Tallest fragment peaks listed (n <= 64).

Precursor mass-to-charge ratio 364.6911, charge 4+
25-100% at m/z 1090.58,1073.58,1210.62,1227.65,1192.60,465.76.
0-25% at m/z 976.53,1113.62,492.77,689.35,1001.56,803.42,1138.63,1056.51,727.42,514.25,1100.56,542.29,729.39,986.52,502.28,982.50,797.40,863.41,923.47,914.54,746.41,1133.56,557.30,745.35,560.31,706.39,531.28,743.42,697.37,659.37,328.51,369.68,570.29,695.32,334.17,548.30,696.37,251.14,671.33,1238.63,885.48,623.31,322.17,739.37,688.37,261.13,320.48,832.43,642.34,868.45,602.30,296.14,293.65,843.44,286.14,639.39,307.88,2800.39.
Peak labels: 531.28 y4; 659.37 y5 +K; 746.41 y6 +S; 502.28 y8(2+) +TR; 1090.58 y9 +S; 1227.65 y10 +H; 797.40 b7; 1210.62 b10 +KER; 514.25 y4-NH3; 642.34 y5-NH3; 729.39 y6-NH3; 885.48 y7-NH3; 986.52 y8-NH3; 1073.58 y9-NH3; 1192.60 b10-H2O; 251.14 int IH
Match: DIHSTRSKERLN (prob. 0.99)
PTMs: none; Theoretical neutral mass: 1454.7590 Da; Mass error: -16.2 ppm; Explained intensity: 54%; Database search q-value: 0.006; Source protein: Neuronal membrane glycoprotein M6-a (Gpm6a, Q812E9); Residues: 264-275; Precursor neutral mass: 1454.735 Da

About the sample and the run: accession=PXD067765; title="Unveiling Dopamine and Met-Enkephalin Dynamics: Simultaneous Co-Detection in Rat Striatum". In terms of species, the sample is from Rattus norvegicus. Sample details: material: striatal slice releasate; extract: C18 microbead capture. There was no protease digestion in this experiment. Data were collected on timsTOF Pro 2.